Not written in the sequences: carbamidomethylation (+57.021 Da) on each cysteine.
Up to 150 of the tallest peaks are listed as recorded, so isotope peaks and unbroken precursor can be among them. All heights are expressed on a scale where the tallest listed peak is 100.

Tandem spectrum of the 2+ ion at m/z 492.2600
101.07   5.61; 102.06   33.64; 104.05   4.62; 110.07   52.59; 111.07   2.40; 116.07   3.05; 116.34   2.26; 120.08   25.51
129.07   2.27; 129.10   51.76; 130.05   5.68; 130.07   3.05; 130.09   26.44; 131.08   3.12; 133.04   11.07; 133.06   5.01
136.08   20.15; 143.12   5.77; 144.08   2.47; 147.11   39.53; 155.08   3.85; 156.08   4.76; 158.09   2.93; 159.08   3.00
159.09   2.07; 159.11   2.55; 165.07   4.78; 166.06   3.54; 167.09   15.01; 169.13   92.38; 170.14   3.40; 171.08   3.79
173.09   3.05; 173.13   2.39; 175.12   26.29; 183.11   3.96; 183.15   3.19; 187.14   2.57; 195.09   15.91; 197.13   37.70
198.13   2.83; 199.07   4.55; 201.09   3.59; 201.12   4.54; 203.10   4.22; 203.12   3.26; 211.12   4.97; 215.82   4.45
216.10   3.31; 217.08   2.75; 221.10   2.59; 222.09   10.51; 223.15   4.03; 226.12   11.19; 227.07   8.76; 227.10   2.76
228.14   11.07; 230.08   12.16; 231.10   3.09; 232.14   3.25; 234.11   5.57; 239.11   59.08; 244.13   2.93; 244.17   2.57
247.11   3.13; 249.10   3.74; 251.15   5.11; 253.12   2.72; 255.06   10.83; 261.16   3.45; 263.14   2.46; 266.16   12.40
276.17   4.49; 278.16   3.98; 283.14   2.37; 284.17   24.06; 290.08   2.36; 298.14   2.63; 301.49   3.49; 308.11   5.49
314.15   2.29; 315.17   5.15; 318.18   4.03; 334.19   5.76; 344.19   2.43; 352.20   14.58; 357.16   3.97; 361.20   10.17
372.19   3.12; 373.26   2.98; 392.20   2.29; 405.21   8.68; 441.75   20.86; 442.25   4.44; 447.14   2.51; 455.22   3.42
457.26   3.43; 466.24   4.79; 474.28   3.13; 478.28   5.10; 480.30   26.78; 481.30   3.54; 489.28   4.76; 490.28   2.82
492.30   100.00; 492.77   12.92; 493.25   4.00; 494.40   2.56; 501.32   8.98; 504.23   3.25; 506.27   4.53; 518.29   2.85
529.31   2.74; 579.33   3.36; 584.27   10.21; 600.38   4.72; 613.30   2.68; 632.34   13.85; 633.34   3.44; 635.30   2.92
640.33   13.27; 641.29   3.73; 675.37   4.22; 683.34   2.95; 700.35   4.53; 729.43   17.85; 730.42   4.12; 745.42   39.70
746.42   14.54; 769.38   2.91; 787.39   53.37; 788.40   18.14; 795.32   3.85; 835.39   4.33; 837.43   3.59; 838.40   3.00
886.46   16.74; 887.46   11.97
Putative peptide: PVFCPVHK (almost certain, 99%)
Theoretical neutral mass: 982.5059 Da
Matched intensity: 40%
Order taken from the database: P5-V6
Peak annotations: 110.07: Imm-H, 111.07: Imm-H 13C, 120.08: Imm-F, 129.10: y1-H2O, 130.09: y1-NH3, 133.04: Imm-C(cam), 147.11: y1, 169.13: a2, 170.14: a2 13C, 197.13: b2, 198.13: b2 13C, 266.16: y2-H2O, 284.17: y2, 334.19: internal PVH, 344.19: b3, 357.16: internal CPV, 480.30: y4, 481.30: y4 13C, 504.23: b4, 640.33: y5, 700.35: b6, 787.39: y6, 788.40: y6 13C, 886.46: y7, 887.46: y7 13C

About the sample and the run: Recorded for this sample: organism: Gallus gallus; fraction: high-pH fraction 7. The digest was prepared with trypsin. The mass spectrometer used was Q Exactive, with HCD as the fragmentation method.